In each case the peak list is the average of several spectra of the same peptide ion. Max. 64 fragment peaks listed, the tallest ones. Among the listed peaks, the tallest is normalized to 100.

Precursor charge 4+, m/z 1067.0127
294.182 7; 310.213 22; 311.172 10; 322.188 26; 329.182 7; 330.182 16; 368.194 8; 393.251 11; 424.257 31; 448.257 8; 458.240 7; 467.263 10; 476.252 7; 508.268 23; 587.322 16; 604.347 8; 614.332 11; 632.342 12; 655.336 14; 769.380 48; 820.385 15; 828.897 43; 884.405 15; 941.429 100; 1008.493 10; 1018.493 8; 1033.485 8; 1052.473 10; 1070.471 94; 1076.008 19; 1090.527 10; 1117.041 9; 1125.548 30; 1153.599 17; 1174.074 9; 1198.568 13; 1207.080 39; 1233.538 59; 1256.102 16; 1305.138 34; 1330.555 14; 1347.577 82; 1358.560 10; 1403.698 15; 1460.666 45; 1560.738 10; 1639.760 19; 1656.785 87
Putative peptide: FSLGAGVGVVEHPYKDYDTDVYPVPVINYEGDNFWFR
ID confidence: 99%
Not ruled out: none
Chemical formula: C201H278N46O58
Monoisotopic mass: 4264.0218 Da
Matched intensity: 76%
What each peak is: 322.19: y(2) +FR, 508.27: y(3) +W, 655.34: y(4) +F, 769.38: y(5) +N, 884.41: y(6) +D, 941.43: y(7) +G, 1070.47: y(8) +E, 1233.54: y(9) +Y, 1347.58: y(10) +N, 1460.67: y(11) +I, 1008.49: y(16)++, 476.25: b(5), 632.34: b(7) +GV, 1153.60: b(12), 1018.49: b(19)++, 1076.01: b(20)++ +D, 1125.55: b(21)++ +V, 1207.08: b(22)++ +Y, 1305.14: b(24)++ +PV, 1052.47: y(8)-H2O, 1330.56: y(10)-NH3, 330.18: b(3)-H2O, 458.24: b(5)-H2O, 614.33: b(7)-H2O, 1117.04: b(21)-NH3++, 1198.57: b(22)-NH3++, 448.26: a(5), 604.35: a(7), 294.18: internal PVP, 310.21: internal PVI, 329.18: internal SLGA, 393.25: internal PVPV, 424.26: internal PVIN, 587.32: internal PVINY

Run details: The analysed material came from Escherichia coli. For these spectra the fragmentation method was HCD.